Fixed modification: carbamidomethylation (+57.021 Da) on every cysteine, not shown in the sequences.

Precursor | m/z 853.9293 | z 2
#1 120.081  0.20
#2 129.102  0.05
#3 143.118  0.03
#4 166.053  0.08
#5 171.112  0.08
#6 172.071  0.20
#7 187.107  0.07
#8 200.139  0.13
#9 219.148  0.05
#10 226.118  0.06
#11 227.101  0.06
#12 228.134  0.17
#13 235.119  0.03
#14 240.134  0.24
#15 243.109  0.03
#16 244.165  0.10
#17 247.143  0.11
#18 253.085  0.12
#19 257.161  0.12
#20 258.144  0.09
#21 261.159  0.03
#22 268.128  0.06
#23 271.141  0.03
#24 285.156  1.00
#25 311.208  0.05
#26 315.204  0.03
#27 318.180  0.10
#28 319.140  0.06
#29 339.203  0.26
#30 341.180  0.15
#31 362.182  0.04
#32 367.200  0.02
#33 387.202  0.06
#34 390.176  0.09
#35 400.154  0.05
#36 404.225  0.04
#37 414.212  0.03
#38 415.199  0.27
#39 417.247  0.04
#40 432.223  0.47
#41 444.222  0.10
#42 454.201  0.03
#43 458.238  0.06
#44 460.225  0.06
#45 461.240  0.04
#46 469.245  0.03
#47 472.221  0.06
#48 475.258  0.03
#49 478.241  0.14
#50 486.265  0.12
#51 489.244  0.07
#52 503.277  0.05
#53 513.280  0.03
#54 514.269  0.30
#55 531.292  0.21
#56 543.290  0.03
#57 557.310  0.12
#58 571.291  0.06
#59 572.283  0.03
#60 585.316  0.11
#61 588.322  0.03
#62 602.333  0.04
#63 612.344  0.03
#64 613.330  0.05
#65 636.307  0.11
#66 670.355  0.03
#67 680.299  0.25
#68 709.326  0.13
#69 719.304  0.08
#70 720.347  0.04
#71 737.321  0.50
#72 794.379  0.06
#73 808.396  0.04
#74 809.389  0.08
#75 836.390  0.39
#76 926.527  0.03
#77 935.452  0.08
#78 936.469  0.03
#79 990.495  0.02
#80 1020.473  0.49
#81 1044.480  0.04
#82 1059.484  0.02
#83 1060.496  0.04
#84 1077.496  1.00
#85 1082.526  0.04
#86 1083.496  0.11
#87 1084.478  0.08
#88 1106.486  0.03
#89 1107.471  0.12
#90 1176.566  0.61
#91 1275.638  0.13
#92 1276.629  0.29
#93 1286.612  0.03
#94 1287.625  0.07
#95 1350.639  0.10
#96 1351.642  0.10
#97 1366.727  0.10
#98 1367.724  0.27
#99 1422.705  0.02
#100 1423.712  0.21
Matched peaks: 120.081 -> imm(F), 143.118 -> internal GL-CO, 171.112 -> internal GL, 172.071 -> b2, 187.107 -> y2, 219.148 -> internal FV-CO, 226.118 -> y3-H2O, 227.101 -> internal PE, 235.119 -> internal HP, 247.143 -> internal FV, 257.161 -> a3, 261.159 -> internal LF, 268.128 -> b3-NH3, 285.156 -> b3, 318.180 -> internal GLF, 341.180 -> y4, 404.225 -> a4, 414.212 -> b4-H2O, 415.199 -> b4-NH3, 417.247 -> internal GLFV, 432.223 -> b4, 478.241 -> y5, 513.280 -> b5-H2O, 514.269 -> b5-NH3, 531.292 -> b5, 612.344 -> b6-H2O, 613.330 -> b6-NH3, 636.307 -> y7, 670.355 -> b7-NH3, 794.379 -> y9, 1020.473 -> y11, 1059.484 -> y12-H2O, 1077.496 -> y12, 1176.566 -> y13, 1275.638 -> y14, 1422.705 -> y15
Candidates, best first:
1. NGLFVVGPESASAHPGPA	0.99
Molecular formula: C76H115N21O24; Monoisotopic mass: 1705.8424 Da; Explained intensity: 51%; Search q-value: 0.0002; Species: Sordaria macrospora; Termini: one end was not made by the enzyme; Stretches of unproven order: N1-G2, P8-E9, S10-A11, S12-A13, P15-G16, P17-A18

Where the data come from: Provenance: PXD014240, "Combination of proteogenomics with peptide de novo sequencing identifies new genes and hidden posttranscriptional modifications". This sample is of Sordaria macrospora origin. Sample conditions: strain: R19027 (wild type); genotype: wild type; genome: PRJNA391581; material: mycelium; time: 7 days; medium: BMM liquid medium; method: trypsin digestion, pH 8. Protease used: trypsin.